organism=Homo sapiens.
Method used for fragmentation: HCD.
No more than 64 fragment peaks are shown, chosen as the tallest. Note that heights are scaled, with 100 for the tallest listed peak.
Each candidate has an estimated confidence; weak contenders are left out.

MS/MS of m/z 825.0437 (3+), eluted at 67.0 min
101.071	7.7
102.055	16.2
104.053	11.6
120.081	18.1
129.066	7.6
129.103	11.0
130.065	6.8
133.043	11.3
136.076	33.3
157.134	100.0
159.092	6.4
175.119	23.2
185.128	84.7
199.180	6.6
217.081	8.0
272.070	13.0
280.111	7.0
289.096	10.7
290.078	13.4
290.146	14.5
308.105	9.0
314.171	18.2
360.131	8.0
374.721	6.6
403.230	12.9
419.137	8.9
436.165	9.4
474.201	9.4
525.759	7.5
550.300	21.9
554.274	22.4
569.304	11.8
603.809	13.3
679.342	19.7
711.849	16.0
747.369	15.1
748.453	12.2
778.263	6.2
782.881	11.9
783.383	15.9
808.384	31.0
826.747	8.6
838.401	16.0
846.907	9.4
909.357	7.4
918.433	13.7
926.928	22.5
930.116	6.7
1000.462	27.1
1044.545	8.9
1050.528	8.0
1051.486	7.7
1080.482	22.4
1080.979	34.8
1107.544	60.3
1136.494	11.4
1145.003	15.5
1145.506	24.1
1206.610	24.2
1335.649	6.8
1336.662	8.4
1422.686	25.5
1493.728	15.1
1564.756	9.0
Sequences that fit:
* ALEC[Carbamidomethyl]FC[Carbamidomethyl]Q[Deamidated]AASEVGKEEFLDRL (confidence 75%)
* ALEC[Carbamidomethyl]FC[Carbamidomethyl]QAASEVGKEEFLDR[Deamidated]L (confidence 15%)
The doubt is over which residue is modified.
Taxon: Homo sapiens
Observed mass: 2472.109 Da
What each peak is for the first candidate: {"immonium E": 102.055, "immonium F": 120.081, "immonium C(cam)": 133.043, "a2": 157.134, "b2": 185.128, "b3": 314.171, "y3": 403.230, "b4": 474.201, "y15-NH3++": 838.401, "y16-NH3++": 918.433, "y16++": 926.928, "y17++": 1000.462, "y18++": 1080.482, "y18++ 13C": 1080.979, "y19-NH3++": 1136.494, "y19++": 1145.003, "y19++ 13C": 1145.506}